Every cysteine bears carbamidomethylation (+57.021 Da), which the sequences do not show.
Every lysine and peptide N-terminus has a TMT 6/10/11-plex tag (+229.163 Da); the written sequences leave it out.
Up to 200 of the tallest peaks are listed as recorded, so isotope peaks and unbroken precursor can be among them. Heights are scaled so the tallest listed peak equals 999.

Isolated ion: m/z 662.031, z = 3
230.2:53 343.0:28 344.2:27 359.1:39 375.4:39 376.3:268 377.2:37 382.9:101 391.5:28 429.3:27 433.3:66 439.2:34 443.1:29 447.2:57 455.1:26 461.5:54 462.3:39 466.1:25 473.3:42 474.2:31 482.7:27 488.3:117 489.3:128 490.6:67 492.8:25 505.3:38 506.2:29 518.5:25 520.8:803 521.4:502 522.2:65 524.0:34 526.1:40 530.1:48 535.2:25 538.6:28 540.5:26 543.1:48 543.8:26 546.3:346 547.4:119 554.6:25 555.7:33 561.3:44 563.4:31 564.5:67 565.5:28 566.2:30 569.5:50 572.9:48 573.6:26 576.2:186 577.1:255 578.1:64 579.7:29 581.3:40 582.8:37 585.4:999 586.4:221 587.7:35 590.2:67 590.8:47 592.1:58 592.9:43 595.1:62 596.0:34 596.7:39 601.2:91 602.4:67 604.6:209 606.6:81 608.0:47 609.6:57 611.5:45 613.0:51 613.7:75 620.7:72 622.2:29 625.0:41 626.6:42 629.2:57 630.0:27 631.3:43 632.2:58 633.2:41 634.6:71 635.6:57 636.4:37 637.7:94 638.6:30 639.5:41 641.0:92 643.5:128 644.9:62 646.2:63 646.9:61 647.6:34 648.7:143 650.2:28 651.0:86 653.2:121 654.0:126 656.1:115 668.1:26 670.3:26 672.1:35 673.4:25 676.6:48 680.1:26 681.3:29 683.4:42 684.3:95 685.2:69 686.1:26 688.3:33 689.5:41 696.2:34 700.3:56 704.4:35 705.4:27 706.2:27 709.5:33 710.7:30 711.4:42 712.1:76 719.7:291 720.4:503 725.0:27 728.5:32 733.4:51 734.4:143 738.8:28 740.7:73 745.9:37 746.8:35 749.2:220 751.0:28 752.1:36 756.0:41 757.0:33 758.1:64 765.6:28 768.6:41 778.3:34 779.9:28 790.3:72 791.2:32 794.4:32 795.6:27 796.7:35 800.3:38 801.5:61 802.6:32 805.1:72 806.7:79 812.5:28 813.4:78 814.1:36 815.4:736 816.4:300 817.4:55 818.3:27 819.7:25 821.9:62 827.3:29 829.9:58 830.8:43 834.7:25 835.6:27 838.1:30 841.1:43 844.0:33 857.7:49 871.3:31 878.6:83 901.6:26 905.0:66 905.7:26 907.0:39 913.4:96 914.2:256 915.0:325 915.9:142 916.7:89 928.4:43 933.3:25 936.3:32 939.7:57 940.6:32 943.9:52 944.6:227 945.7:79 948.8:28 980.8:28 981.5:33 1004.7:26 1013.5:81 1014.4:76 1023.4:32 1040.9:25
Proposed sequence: EELVDEPFLDLGK with a sodium ion in place of a proton (+21.982 Da); the site is not settled - fairly high
Protein match: InaD-like protein (PATJ, Q8NI35) | Protein positions: 823-835 | Protein's organism: Homo sapiens
Annotated peaks: 376.3 = y1 | 546.3 = y3 | 520.8 = y7++ | 585.4 = y8++ | 749.2 = y11++ | 488.3 = b2 | 601.2 = b3 | 815.4 = b5 | 944.6 = b6 | 656.1 = prec-H2O+++ | 377.2 = y1 isotope | 547.4 = y3 isotope | 816.4 = b5 isotope | 945.7 = b6 isotope

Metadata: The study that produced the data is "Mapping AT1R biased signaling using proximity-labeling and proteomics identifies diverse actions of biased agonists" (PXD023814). Organism of origin: Homo sapiens. Sample conditions: material: cells (streptavidin-enriched proximity-labeled proteins); genotype: doxycycline-inducible AT1R-APEX overexpression; extract: biotin-streptavidin enrichment; method: TMT multiplexed labeling, Orbitrap. The proteins underwent trypsin digestion. Fragmented by CID. MS2 resolution: low (0.5 m/z tolerance).